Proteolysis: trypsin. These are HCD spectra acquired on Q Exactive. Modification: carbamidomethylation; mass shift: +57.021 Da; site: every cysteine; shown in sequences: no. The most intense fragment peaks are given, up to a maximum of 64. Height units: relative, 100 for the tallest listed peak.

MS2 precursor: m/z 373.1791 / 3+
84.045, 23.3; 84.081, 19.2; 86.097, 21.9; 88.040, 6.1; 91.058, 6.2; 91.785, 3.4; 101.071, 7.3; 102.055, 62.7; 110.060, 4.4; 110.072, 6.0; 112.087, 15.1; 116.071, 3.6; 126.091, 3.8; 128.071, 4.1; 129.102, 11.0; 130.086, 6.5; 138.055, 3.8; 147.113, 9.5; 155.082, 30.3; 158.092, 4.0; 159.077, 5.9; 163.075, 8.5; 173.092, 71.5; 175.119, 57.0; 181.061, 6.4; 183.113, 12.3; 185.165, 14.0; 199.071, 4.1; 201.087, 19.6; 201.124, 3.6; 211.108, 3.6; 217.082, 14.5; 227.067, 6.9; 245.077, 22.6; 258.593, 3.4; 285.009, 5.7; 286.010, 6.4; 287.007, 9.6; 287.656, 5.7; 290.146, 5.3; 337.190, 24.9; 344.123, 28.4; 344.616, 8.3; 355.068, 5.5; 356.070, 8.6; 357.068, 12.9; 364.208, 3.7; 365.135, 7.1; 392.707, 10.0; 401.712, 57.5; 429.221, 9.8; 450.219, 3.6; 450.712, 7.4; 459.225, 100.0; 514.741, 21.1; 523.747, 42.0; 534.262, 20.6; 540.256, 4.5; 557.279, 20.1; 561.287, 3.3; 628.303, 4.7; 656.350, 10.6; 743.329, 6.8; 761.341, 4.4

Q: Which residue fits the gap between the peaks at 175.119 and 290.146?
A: The residue mass of aspartate (D) is 115.027, which matches the gap of 115.027.

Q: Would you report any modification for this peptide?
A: Nope.

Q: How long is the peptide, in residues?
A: Residue count: 9.

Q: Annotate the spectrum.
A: y(1) +R at 175.119, y(2) +D at 290.146, y(4)²⁺ +QR at 287.656, y(5)²⁺ +V at 337.190, y(6)²⁺ +E at 401.712, y(7)²⁺ +D at 459.225, y(8)²⁺ +E at 523.747, b(2) +AE at 201.087, y(1)-NH3 at 158.092, y(3)-NH3 at 429.221, y(4)-NH3 at 557.279, y(5)-NH3 at 656.350, y(6)-H2O²⁺ at 392.707, y(7)-H2O²⁺ at 450.219, y(7)-NH3²⁺ at 450.712, y(8)-H2O²⁺ at 514.741, a(2) at 173.092, int ED-CO at 217.082, int ED-H2O at 227.067, int ED at 245.077, imm(E-H2O) at 84.045, imm(D) at 88.040, imm(Q) at 101.071, imm(E) at 102.055, imm(R-NH3) at 112.087

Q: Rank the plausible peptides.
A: AEDEVQRDR 99%

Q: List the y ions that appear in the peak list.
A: y1, y2, y4, y5, y6, y7 and y8.

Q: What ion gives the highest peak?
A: The ion y(7)²⁺ accounts for m/z 459.225: the last 7 residues (DEVQRDR), charge 2+.

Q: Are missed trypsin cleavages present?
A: The sequence shows 1: after R7.

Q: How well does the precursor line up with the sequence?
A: The theoretical m/z is 373.1793, which gives an error of -0.4 ppm.